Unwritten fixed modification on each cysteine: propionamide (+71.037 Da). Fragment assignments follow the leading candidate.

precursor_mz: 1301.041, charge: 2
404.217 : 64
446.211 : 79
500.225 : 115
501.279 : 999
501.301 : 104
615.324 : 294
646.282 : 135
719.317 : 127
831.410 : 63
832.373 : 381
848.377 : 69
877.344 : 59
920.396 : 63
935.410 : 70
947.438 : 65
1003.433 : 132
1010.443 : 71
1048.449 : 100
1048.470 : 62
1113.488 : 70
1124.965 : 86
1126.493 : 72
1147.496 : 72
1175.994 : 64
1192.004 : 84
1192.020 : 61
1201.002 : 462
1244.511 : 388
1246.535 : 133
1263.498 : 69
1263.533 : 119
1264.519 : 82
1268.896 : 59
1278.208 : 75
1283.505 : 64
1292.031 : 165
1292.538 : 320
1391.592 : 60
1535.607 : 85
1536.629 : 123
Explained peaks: 404.217: y4+; 501.279: y5+; 615.324: y6+; 831.410: y8+; 1003.433: y10+; 1147.496: y12+; 1391.592: y14+; 1535.607: y16+; 1201.002: y24++; 1244.511: y25++; 646.282: b7+; 832.373: b8+; 1192.004: y24-H2O++; 1048.449: b10-H2O+; 1292.031: precursor-H2O++; 1292.538: precursor-NH3++
Plausible peptides:
- (ac)-ASPGSGFWSFGSEDGSGDSENPGTAR (prob. 0.90)
Modifications: acetylation on the N-terminus
Cleavages seen: 12 of 25
Protein match: Glutamate decarboxylase 2 (GAD2, Q05329)
Species: Homo sapiens
Order not fixed by the main ion series: P3-F7, S9-F10, G11-S12, E13-D14, G15-S16, G17-D18, S19-E20, G23-R26

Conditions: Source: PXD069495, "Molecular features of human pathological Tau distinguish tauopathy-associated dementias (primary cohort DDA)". Material from Homo sapiens was analysed. Conditions of this sample: material: cerebral cortex; clinical group: Alzheimer disease; extract: sarkosyl-insoluble fraction. Proteolysis: trypsin. Instrument of acquisition: timsTOF Pro.